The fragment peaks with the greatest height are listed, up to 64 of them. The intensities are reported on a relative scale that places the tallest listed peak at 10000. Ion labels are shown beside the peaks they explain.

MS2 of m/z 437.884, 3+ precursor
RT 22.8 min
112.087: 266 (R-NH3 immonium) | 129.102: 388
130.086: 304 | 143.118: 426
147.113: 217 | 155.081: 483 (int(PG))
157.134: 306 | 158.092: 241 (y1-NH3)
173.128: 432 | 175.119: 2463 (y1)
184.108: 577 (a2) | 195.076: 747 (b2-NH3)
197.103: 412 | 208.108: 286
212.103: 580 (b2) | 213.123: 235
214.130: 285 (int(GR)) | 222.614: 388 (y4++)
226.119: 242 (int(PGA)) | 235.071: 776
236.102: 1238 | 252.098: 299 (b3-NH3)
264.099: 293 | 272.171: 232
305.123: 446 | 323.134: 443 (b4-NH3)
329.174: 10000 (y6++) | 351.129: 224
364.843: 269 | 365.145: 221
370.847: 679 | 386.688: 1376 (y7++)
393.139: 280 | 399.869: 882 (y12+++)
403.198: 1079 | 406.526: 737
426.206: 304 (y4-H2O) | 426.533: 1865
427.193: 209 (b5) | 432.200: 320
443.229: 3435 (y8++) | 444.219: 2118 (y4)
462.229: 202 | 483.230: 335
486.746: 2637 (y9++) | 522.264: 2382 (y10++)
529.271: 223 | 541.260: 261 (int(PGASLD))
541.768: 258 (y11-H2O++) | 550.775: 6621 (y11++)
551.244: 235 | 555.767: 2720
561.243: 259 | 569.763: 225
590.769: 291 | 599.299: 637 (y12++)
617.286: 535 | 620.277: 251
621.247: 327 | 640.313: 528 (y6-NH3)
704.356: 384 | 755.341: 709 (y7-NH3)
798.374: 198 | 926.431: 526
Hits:
1) NPGASLDGRPGDR, 99%
Matched intensity: 68%
Bonds covered: 9 of 12
Protein's organism: Homo sapiens
Observed mass: 1310.630 Da
Residues whose order the peaks leave open: G8-R9, P10-D12

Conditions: Origin (species): Homo sapiens. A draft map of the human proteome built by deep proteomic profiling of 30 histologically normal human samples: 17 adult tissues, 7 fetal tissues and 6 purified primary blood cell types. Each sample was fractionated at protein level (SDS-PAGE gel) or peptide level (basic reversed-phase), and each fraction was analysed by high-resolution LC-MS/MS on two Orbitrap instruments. Fragmented by HCD.